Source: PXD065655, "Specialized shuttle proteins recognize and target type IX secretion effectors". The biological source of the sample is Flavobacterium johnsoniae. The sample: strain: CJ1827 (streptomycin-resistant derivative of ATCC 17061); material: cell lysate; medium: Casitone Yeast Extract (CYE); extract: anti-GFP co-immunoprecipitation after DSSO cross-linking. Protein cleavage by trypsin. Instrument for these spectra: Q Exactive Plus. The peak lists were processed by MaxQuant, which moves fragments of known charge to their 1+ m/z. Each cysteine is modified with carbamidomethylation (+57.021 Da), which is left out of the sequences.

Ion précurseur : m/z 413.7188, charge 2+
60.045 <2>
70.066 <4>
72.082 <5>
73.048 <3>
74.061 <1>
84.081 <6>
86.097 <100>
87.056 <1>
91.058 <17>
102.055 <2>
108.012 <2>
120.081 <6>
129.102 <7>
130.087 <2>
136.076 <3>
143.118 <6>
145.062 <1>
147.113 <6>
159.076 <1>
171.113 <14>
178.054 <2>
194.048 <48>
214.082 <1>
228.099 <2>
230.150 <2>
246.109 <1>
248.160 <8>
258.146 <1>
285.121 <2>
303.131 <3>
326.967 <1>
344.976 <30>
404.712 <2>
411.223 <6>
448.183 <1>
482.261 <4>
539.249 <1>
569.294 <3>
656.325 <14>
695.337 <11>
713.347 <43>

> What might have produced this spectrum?
LGSSAYTK
ID confidence: 0.99

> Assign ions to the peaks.
- 60.045: Imm-S
- 74.061: Imm-T
- 84.081: Imm-K-NH3
- 86.097: Imm-L/I
- 129.102: y1-H2O
- 130.087: y1-NH3
- 136.076: Imm-Y
- 143.118: a2
- 145.062: internal GS
- 147.113: y1
- 159.076: internal SA
- 171.113: b2
- 228.099: internal SSA-H2O
- 230.150: a3
- 246.109: internal SSA
- 248.160: y2
- 258.146: b3
- 303.131: internal GSSA
- 404.712: precursor-H2O 2+
- 411.223: y3
- 482.261: y4
- 569.294: y5
- 656.325: y6
- 695.337: y7-H2O
- 713.347: y7

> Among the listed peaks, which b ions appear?
b2 and b3.

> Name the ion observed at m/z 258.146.
At m/z 258.146 the ion is b3, which denotes the first 3 residues (LGS), charge 1+.